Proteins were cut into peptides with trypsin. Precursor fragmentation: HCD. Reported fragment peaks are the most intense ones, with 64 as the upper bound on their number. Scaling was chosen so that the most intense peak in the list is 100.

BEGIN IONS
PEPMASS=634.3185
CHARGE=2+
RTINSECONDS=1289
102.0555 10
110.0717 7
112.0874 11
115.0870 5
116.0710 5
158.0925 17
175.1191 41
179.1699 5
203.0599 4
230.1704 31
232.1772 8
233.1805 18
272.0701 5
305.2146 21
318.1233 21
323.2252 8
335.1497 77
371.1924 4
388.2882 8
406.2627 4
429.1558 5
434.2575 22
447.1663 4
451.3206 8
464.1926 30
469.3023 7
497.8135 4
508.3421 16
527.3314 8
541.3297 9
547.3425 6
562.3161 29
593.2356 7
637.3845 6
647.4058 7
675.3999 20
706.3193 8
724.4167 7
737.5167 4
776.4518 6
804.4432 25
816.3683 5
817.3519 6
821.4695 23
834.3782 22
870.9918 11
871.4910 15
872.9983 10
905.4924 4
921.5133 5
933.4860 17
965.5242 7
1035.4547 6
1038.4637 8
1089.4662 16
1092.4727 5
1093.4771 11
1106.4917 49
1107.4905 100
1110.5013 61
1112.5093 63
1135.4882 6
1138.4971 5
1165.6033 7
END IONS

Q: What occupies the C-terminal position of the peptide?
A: R, that is, arginine.

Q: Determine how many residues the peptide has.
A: A total of 7 residues.

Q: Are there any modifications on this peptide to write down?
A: Yes. Modification(s): a TMTpro tag on the N-terminus and carbamidomethylation on C6.

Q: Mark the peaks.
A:
m/z 175.1191: y1 +R
m/z 335.1497: y2 +C(cam)
m/z 464.1926: y3 +E
m/z 593.2356: y4 +E
m/z 706.3193: y5 +L
m/z 834.3782: y6 +Q
m/z 434.2575: b1 +(tmtpro)-E
m/z 562.3161: b2 +Q
m/z 675.3999: b3 +L
m/z 804.4432: b4 +E
m/z 933.4860: b5 +E
m/z 158.0925: y1-NH3
m/z 318.1233: y2-NH3
m/z 447.1663: y3-NH3
m/z 816.3683: y6-H2O
m/z 817.3519: y6-NH3
m/z 406.2627: a1
m/z 647.4058: a3
m/z 776.4518: a4
m/z 905.4924: a5
m/z 371.1924: int QLE
m/z 102.0555: imm(E)
m/z 112.0874: imm(R-NH3)
m/z 305.2146: whole tag

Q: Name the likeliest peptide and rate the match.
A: (tmtpro)-EQLEEC(cam)R
Conf.: 99%

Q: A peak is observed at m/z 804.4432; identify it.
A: m/z 804.4432, ion b4, the first 4 residues (EQLE), charge 1+.

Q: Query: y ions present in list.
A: y1, y2, y3, y4, y5 and y6.